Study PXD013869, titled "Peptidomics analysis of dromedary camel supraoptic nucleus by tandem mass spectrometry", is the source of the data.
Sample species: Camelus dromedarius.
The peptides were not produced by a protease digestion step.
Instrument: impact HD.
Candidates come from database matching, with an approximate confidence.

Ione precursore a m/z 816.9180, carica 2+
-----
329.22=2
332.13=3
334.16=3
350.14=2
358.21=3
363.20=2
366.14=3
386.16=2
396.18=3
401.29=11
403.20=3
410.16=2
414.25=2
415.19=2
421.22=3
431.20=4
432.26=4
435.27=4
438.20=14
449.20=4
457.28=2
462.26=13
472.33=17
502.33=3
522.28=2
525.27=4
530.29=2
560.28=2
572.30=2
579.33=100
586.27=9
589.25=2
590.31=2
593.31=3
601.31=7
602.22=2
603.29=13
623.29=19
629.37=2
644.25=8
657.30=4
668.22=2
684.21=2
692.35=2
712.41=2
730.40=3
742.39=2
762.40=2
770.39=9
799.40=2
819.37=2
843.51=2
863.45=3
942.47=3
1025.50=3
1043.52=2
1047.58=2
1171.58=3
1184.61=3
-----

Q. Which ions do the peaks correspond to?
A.
y3: 334.16
y4: 462.26
y5: 590.31
y7: 762.40
y8: 863.45
y10: 1047.58
y11: 1184.61
b3: 350.14
b4: 449.20
b5: 586.27
b6: 657.30
b7: 770.39
b9: 942.47
b10: 1043.52
b11: 1171.58
y5-H2O: 572.30
b3-H2O: 332.13
b4-H2O: 431.20
b10-H2O: 1025.50
b13-NH3^2: 692.35
KTV internal: 329.22
TQK internal: 358.21
QKTV internal: 457.28

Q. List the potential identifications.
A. M(+15.99)TTVHAITATQKTVD - near certain

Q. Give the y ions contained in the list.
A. y3, y4, y5, y7, y8, y10 and y11.

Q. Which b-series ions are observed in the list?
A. b3, b4, b5, b6, b7, b9, b10 and b11.

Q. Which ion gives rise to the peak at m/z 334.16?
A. At m/z 334.16: y3, corresponding to the last 3 residues (TVD), charge 1+.

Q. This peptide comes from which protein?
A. Glyceraldehyde-3-phosphate dehydrogenase (Cadr_000029373, A0A5N4C6U9), residues 175 to 189 (other genes whose proteins hold it: 2).